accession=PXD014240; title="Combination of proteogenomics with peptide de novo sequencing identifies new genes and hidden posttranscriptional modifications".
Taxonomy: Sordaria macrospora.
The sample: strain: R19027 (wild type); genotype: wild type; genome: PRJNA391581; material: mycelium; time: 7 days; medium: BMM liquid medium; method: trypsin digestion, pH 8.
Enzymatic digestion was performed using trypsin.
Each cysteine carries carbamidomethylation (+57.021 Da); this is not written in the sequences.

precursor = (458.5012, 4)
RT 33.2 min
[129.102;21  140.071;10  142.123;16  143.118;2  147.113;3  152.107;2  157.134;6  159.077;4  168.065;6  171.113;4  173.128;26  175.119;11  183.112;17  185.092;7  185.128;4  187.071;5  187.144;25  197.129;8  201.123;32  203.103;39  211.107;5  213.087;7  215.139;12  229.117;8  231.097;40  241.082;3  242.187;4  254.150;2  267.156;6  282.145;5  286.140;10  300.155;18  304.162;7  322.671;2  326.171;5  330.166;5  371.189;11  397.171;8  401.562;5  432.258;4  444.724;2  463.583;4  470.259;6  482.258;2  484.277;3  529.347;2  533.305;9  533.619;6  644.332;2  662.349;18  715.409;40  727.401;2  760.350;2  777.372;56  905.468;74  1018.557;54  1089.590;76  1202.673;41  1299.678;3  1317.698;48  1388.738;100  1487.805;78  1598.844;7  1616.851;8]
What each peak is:
y1: 175.119
y2: 304.162
y3: 432.258
y4: 533.305
y4 2+: 267.156
y5: 662.349
y6: 777.372
y7: 905.468
y8: 1018.557
y9: 1089.590
y10: 1202.673
y10 3+: 401.562
y11: 1317.698
y12: 1388.738
y12 3+: 463.583
y13: 1487.805
y14: 1616.851
b2: 215.139
y5-H2O: 644.332
y5-H2O 2+: 322.671
y6-NH3: 760.350
y7-NH3 2+: 444.724
y14-H2O: 1598.844
b2-H2O: 197.129
b3-H2O: 326.171
a2: 187.144
int(VA-CO): 143.118
int(IA-CO): 157.134
int(AD-CO): 159.077
int(VA): 171.113
int(IA): 185.128
int(AD): 187.071
int(EV-CO): 201.123
int(TE-CO): 203.103
int(EV-H2O): 211.107
int(TE-H2O): 213.087
int(EV): 229.117
int(TE): 231.097
int(LK): 242.187
int(EVA-H2O): 282.145
int(VAD): 286.140
int(EVA): 300.155
int(TEV): 330.166
int(ADIA): 371.189
Top candidate: ITEVADIALKDETKER, probability 99%
Elemental formula: C78H135N21O29
Calculated monoisotopic mass: 1829.9735 Da
Bond coverage: 14 of 15
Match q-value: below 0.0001
Protein: phenylalanine--tRNA ligase (SMACR_05125, A0A8S8ZUV8)
Precursor neutral mass: 1829.976 Da
Order not shown by the fragments: I1-T2